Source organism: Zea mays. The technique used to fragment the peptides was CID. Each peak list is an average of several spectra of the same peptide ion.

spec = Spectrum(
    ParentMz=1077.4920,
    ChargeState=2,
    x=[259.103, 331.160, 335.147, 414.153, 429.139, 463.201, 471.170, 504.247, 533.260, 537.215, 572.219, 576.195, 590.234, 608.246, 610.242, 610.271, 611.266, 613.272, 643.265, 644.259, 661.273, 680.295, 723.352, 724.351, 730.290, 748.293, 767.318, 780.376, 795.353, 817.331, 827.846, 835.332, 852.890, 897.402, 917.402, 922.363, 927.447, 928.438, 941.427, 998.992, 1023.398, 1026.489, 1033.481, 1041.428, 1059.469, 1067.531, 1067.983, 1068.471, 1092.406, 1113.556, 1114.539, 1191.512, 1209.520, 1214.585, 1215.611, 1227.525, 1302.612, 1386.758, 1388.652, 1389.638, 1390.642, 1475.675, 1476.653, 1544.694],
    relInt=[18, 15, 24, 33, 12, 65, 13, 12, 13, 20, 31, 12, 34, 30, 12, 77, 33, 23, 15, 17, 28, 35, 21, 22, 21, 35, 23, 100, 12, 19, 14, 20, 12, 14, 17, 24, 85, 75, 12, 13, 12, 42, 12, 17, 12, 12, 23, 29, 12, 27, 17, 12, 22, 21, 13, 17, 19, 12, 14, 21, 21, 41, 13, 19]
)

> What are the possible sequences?
TSSSSSAASSSTSVFGLFQC[+57.0215]R (prob. 99%)

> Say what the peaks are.
y2 = 335.147, y3 = 463.201, y4 = 610.271, y5 = 723.352, y6 = 780.376, y7 = 927.447, y9 = 1113.556, y10 = 1214.585, y12 = 1388.652, y13 = 1475.675, y16^2 = 852.890, b6 = 537.215, b7 = 608.246, b12 = 1041.428, b14 = 1227.525, b17 = 1544.694, b7-H2O = 590.234, b8-H2O = 661.273, b9-H2O = 748.293, b10-H2O = 835.332, b11-H2O = 922.363, b12-H2O = 1023.398, b14-H2O = 1209.520, p-H2O^2 = 1068.471, y4 iso1 = 611.266, y7 iso1 = 928.438, y12 iso1 = 1389.638, y12 iso2 = 1390.642

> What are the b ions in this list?
b6, b7, b12, b14 and b17.